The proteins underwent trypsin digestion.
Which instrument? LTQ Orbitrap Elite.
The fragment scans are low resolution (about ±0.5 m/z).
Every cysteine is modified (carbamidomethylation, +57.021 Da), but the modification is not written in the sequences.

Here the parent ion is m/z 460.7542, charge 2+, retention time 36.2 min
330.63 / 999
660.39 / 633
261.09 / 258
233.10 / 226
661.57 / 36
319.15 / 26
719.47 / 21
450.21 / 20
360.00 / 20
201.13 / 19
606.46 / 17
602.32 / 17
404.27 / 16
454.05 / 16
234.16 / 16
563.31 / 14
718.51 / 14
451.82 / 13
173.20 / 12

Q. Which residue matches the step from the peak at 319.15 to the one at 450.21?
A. Between the peaks lies a gap of 131.06, matching methionine (M), for which the residue mass is 131.04.

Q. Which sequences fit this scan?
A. LFPLMGSR 99%

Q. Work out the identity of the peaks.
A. {"233.10": "a2", "261.09": "b2", "319.15": "y3", "330.63": "y6 2+", "450.21": "y4", "602.32": "b5", "660.39": "y6", "661.57": "y6 13C"}

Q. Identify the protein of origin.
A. Uncharacterized protein (Tb06.26G9.1150, Q586Y7), residues 343 to 350.

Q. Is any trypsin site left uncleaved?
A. Missed sites: 0.

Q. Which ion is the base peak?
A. m/z 330.63 is labelled y6 2+, which refers to the last 6 residues (PLMGSR), charge 2+.

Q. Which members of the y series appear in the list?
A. y3, y4 and y6.